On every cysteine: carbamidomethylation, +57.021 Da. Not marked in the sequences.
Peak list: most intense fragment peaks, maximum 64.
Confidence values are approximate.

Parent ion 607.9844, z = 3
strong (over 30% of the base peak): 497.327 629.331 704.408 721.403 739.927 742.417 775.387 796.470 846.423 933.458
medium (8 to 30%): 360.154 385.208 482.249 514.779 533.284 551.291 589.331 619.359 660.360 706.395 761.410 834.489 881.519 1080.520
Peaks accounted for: y6 = 660.360, y7 +D = 775.387, y8 +A = 846.423, y9 +S = 933.458, y10 +F = 1080.520, b4 = 385.208, b6 +PF = 629.331, b7 +L = 742.417, internal DPF = 360.154
Top hit: VGIDPFLFSADAAEELK
Estimated confidence: strong, 90%
Molecular formula: C84H128N18O27
Error: +6.4 ppm
Explained intensity: 34%
Bond coverage: 7 of 16
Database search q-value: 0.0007
Observed mass: 1820.931 Da
Order not shown by the fragments: V1-D4, P5-F6, A12-K17

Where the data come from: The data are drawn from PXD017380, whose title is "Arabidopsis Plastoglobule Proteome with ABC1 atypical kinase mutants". Sample source (organism): Arabidopsis thaliana. Recorded for this sample: strain: Col-0; time: 2.5 weeks growth; medium: soil, 16 hour photoperiod. Proteolysis was carried out with trypsin. The mass spectrometer was Q Exactive.